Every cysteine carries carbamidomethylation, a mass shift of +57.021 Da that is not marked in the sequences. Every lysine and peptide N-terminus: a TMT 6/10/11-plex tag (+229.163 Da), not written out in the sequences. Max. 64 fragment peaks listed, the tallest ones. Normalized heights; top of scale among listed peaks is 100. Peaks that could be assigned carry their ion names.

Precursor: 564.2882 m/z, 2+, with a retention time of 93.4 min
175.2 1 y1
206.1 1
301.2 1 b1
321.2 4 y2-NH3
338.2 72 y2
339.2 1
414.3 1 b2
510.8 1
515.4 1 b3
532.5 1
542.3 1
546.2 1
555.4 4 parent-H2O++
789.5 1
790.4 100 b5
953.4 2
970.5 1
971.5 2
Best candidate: ALTCDYR
Conf.: near certain
Other possibilities: none
PTMs: only the fixed ones
Formula: C45[13C]4H79N12[15N]O15S
Calculated mass: 1126.5644 Da
Error: -2.2 ppm
Intensity explained: 93%
Observed mass: 1126.562 Da
Cleavage: one end was not made by the enzyme

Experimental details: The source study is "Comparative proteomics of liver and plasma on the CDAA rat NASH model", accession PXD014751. The sample was sourced from Rattus norvegicus. Peptides were generated by digestion with trypsin. Acquisition details: instrument Orbitrap Fusion Lumos, fragmentation CID. Fragment m/z values are accurate only to about 0.5.